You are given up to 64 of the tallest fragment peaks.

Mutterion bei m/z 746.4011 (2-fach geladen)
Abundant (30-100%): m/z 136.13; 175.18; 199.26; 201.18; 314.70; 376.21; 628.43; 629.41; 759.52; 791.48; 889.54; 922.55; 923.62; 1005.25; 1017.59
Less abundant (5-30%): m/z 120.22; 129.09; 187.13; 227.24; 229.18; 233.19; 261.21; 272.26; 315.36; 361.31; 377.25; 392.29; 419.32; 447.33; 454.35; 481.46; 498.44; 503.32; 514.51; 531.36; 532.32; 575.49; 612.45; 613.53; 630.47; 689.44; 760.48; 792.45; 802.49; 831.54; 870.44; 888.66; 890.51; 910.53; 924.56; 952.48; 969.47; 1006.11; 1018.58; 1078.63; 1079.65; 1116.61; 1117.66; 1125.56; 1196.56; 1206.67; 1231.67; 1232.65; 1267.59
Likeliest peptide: LFDVQSLNGVFPR, probability 99%
PTMs: none | Molecular formula: C69H106N18O19 | Error: -0.3 ppm | Intensity explained: 27% | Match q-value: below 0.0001 | From protein: Centrosomal protein of 70 kDa (Cep70, Q6IQY5) | Protein positions: 495-507 | Order not shown by the fragments: L1-F2, G9-V10
Matched peaks:
1017.59: y9
376.21: b3
889.54: y8
175.18: y1
233.19: a2
890.51: y8 13C
1018.58: y9 13C
1231.67: y11
120.22: imm. F
802.49: y7
689.44: y6
419.32: y3
1232.65: y11 13C
261.21: b2
272.26: y2
575.49: y5
1116.61: y10
377.25: b3 13C
447.33: a4
1117.66: y10 13C

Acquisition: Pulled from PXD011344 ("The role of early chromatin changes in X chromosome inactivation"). Species sampled: Mus musculus. Protease for the digest: trypsin. Instrument: Orbitrap Fusion (fragmentation by HCD). The fragment scans are low resolution (about ±0.5 m/z).